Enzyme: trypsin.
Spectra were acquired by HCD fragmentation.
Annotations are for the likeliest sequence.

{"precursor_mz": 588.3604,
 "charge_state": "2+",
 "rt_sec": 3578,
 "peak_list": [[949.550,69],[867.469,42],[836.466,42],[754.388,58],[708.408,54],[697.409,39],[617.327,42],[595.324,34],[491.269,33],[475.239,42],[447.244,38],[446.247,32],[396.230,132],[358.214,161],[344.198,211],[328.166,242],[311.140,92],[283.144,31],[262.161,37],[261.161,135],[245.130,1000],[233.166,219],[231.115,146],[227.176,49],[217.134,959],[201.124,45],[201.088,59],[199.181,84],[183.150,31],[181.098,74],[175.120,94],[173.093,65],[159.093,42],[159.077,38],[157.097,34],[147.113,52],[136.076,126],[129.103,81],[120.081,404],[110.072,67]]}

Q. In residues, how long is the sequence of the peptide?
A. Residues: 10.

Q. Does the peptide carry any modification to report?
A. Modifications to report: none.

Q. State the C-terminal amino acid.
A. R, arginine.

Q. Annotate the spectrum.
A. y1 175.120, y5 595.324, y6 708.408, y7 836.466, y8 949.550, b2 227.176, a2 199.181, imm. F 120.081

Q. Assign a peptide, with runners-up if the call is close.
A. LILQLTTAFR
ID confidence: 99%
Other contenders: none

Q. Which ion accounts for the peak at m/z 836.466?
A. Ion y7 is the peak at m/z 836.466: the last 7 residues (QLTTAFR), charge 1+.

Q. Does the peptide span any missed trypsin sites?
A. Zero.

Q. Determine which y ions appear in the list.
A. y1, y5, y6, y7 and y8.